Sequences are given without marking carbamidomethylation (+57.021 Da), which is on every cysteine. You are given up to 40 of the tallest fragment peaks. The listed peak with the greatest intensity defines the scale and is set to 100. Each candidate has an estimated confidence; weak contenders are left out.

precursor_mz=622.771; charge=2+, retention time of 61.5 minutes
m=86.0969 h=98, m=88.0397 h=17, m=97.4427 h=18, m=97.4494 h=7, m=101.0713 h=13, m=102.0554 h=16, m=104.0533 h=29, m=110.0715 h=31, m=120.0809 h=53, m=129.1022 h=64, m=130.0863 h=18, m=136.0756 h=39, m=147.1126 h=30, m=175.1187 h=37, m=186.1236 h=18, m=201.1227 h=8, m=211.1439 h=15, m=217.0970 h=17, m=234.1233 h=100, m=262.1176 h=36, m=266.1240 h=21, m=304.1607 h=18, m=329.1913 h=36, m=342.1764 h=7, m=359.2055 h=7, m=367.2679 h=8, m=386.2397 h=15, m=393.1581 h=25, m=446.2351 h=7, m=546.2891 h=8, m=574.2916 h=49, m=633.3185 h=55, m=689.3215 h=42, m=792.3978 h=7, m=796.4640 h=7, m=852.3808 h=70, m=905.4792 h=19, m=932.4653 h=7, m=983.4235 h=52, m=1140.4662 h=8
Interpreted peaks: 175.1187 -> y1 +R | 359.2055 -> y3 +PS | 446.2351 -> y4 +S | 574.2916 -> y5 +Q | 689.3215 -> y6 +D | 852.3808 -> y7 +Y | 983.4235 -> y8 +M | 262.1176 -> b2 +NF | 393.1581 -> b3 +M | 342.1764 -> y3-NH3 | 234.1233 -> a2 | 88.0397 -> immonium D | 101.0713 -> immonium Q | 104.0533 -> immonium M | 120.0809 -> immonium F | 136.0756 -> immonium Y
Potential peptides:
- NFMYDQSPSR (0.99)
Modified residues: none; Explained intensity: 52%; Bonds covered: 7 of 9; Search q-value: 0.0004; From protein: Nuclear distribution protein nudE homolog 1 (Nde1, Q9CZA6)

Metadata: Organism: Mus musculus. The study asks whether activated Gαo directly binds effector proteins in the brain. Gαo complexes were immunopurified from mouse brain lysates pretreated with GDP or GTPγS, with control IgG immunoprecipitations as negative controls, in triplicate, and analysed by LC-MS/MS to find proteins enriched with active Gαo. Conditions of this sample: material: whole brain lysate immunoprecipitate; treatment: control IgG IP; extract: gel plug in-gel tryptic digest. The enzyme used for digestion was trypsin. Tandem mass spectra were obtained on Q Exactive Plus by means of HCD fragmentation.